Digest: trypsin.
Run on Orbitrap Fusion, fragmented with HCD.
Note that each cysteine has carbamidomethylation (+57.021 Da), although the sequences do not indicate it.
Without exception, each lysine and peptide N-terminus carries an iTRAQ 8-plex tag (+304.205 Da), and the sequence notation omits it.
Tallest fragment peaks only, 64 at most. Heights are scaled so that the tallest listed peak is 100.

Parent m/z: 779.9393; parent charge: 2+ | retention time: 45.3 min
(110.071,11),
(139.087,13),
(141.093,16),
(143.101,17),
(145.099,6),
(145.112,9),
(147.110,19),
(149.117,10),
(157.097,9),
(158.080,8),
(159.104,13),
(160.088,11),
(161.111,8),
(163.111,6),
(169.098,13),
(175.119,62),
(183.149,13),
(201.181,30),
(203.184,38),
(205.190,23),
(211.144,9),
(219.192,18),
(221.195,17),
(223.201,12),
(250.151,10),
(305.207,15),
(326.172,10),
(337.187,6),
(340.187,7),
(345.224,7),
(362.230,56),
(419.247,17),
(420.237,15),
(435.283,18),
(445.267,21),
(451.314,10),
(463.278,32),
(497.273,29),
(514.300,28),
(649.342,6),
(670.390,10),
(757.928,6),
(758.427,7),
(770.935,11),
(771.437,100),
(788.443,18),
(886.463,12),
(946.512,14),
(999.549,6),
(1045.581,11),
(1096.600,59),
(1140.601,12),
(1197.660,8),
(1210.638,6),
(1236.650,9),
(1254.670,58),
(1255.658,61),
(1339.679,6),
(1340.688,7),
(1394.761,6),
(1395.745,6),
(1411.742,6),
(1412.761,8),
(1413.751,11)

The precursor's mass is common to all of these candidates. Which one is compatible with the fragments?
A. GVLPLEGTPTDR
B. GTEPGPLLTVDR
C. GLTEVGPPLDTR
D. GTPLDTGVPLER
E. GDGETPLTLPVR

Option D.

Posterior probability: 0.99
Peak assignments:
175.119 y1
514.300 y4
670.390 y6
771.437 y7
886.463 y8
999.549 y9
1096.600 y10
1197.660 y11
362.230 b1
463.278 b2
788.443 b5
946.512 b7
1045.581 b8
497.273 y4-NH3
445.267 b2-H2O
435.283 a2
770.935 prec-H2O++
157.097 internal GV
183.149 internal PL-CO
211.144 internal PL
326.172 internal PLD
340.187 internal PLE